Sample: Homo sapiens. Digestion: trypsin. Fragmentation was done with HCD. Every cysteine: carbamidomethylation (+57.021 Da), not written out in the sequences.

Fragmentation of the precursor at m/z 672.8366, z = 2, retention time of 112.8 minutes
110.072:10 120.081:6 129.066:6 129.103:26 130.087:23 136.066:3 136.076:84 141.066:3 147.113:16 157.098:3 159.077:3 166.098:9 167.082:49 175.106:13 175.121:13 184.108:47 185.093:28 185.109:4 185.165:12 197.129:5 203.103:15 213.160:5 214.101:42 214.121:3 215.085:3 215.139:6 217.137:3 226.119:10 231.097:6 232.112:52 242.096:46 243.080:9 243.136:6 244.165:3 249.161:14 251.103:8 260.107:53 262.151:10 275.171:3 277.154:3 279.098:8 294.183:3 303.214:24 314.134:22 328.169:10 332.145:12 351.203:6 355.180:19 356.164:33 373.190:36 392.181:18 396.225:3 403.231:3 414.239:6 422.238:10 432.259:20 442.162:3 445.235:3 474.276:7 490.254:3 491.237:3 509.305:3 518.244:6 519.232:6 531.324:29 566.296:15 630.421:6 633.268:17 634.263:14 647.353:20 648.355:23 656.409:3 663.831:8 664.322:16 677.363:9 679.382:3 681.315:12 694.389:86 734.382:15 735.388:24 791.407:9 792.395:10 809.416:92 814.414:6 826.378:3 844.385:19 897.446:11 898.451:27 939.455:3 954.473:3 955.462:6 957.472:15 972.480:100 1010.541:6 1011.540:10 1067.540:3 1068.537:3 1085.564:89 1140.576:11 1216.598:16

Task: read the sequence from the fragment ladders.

The precursor at m/z 672.8366 with charge 2+ has a neutral mass of 1343.659 Da.

With water plus a proton (19.018) as the starting point, the y ladder from the C-terminus reads:
y1 147.113: +128.095 = K
y2 303.214: +156.101 = R
y3 432.259: +129.045 = E
y4 531.324: +99.065 = V
y5 694.389: +163.065 = Y
y6 809.416: +115.027 = D
y7 972.480: +163.064 = Y
y8 1085.564: +113.084 = L/I
y9 1216.598: +131.034 = M
Remaining mass between the last y ion and MH+: 128.07 = Q

b series, N-terminal residue first, counted from a proton (1.007):
b2 260.107: +259.100 = maybe C(+57.02) + V, or M + Q; order not shown
b3 373.190: +113.083 = L/I

The peptide that matches is QMLYDYVERK, with a calculated mass of 1343.654 Da. Note that the steps do not separate L from I.

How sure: 99%
Labelled peaks:
  129.10 y1-H2O
  130.09 y1-NH3
  136.08 immonium Y
  147.11 y1
  232.11 a2
  242.10 b2-H2O
  243.08 b2-NH3
  249.16 internal-LY-CO
  251.10 internal-YD-CO
  260.11 b2
  277.15 internal-LY
  279.10 internal-YD
  303.21 y2
  355.18 b3-H2O
  356.16 b3-NH3
  373.19 b3
  392.18 internal-LYD
  432.26 y3
  442.16 internal-YDY
  518.24 b4-H2O
  519.23 b4-NH3
  531.32 y4
  633.27 b5-H2O
  663.83 precursor-H2O 2+
  664.32 precursor-NH3 2+
  677.36 y5-NH3
  694.39 y5
  791.41 y6-H2O
  792.40 y6-NH3
  809.42 y6
  954.47 y7-H2O
  955.46 y7-NH3
  972.48 y7
  1068.54 y8-NH3
  1085.56 y8
  1216.60 y9
Likely interfering peptide: TTELYSPQFGAK [z=2] - b2 203.10, y3 275.17, b3 332.15, y4 422.24, y6 647.35, y7 734.38, y8 897.45